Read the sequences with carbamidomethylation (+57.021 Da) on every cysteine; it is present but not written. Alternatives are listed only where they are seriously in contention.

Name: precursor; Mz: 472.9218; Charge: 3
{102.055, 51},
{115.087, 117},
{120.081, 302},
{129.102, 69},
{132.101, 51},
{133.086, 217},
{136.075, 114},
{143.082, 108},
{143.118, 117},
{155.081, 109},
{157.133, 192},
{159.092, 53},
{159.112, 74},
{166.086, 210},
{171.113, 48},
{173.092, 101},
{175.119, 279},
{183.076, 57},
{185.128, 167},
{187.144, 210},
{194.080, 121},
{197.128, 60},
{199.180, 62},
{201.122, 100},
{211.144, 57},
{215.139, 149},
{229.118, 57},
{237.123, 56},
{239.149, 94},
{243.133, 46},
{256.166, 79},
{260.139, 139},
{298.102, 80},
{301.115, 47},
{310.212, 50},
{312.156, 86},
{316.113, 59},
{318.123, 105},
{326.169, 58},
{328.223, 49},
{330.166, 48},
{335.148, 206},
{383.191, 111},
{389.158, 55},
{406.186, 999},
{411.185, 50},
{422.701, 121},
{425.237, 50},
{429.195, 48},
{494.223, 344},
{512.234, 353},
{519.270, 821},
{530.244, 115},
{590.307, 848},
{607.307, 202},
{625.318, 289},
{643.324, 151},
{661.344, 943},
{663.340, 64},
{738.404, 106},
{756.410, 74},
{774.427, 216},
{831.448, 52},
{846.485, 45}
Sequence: EADLTLLAALACR, probability 0.99
Precursor mass error: -0.5 ppm
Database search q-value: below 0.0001
Neutral mass: 1415.744 Da
Order not fixed by the main ion series: E1-D3
Matched peaks: 406.186 (y3) | 661.344 (y6) | 590.307 (y5) | 519.270 (y4) | 512.234 (b5-18) | 625.318 (b6-18) | 175.119 (y1) | 774.427 (y7) | 187.144 (int(LT-28)) | 335.148 (y2) | 157.133 (int(LA-28)) | 185.128 (int(LA)) | 643.324 (b6) | 215.139 (int(LT)) | 260.139 (y4^2+) | 115.087 (int(AA-28)) | 530.244 (b5) | 143.082 (int(AA)) | 738.404 (b7-18) | 318.123 (y2-17) | 173.092 (a2) | 201.122 (int(DL-28)) | 312.156 (int(DLT-18)) | 298.102 (b3-18) | 256.166 (int(LAA)) | 756.410 (b7) | 197.128 (int(LT-18)) | 316.113 (b3) | 183.076 (b2-18) | 229.118 (int(DL)) | 389.158 (y3-17) | 102.055 (a1) | 310.212 (int(LTL-18)) | 411.185 (b4-18) | 328.223 (int(LTL)) | 429.195 (b4) | 330.166 (int(DLT))

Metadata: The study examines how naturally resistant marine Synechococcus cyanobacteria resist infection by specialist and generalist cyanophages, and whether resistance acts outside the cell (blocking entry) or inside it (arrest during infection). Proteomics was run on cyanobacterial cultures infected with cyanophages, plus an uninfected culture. Sample conditions: organism: Synechococcus; treatment: uninfected. Protease for the digest: trypsin. Data were collected with HCD fragmentation on Q Exactive.